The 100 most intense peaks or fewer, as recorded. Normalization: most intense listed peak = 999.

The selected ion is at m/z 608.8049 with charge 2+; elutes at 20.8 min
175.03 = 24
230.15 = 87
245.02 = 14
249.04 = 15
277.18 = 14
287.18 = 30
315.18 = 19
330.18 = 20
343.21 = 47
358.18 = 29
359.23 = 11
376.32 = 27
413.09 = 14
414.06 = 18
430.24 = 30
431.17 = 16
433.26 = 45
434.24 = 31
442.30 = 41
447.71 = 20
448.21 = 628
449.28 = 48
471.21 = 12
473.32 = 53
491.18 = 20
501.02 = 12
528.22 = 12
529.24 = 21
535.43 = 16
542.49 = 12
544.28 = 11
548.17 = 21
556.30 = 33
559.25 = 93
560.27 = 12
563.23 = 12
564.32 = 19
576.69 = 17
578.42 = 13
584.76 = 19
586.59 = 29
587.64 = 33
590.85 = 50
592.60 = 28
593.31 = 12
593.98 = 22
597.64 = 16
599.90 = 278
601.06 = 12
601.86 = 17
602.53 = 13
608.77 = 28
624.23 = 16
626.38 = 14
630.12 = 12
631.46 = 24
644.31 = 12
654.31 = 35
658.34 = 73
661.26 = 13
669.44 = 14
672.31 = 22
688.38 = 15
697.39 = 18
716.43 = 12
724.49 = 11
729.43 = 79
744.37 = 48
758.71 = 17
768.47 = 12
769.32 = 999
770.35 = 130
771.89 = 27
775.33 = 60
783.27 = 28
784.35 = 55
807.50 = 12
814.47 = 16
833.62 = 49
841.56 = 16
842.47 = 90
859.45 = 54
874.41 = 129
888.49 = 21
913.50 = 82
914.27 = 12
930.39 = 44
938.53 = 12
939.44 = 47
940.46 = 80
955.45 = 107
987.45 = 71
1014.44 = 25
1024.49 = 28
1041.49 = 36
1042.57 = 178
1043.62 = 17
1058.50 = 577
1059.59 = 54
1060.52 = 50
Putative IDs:
1. (tmt)-GFGYDWSR - confident
Modifications: a TMT 6/10/11-plex tag on the N-terminus; Chemical formula: C54[13C]4H78N13[15N]O15; Monoisotopic mass: 1215.5876 Da; Backbone bonds with an ion: 7 of 7; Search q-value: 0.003; Precursor neutral mass: 1215.595 Da; Termini: one end was not made by the enzyme
Ion assignments:
y1 175.03
b1 287.18
y3-18 430.24
y3 448.21
y3+i 449.28
b3-18 473.32
b3 491.18
p-18^2 599.90
b4 654.31
b5 769.32
b5+i 770.35
y6 783.27
y7-17 913.50
y7 930.39
b6 955.45
a7 1014.44
b7-18 1024.49
b7 1042.57
b7+i 1043.62

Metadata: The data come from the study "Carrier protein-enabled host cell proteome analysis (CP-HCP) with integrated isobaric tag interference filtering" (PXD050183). Sampled organism(s): Escherichia coli. Sample conditions: strain: DH5-alpha; material: cell lysate digest; medium: LB broth. Proteins were proteolysed with trypsin. For these measurements the instrument was Orbitrap Fusion and fragmentation was done by CID. Low-resolution MS/MS; allow 0.5 m/z on fragment masses.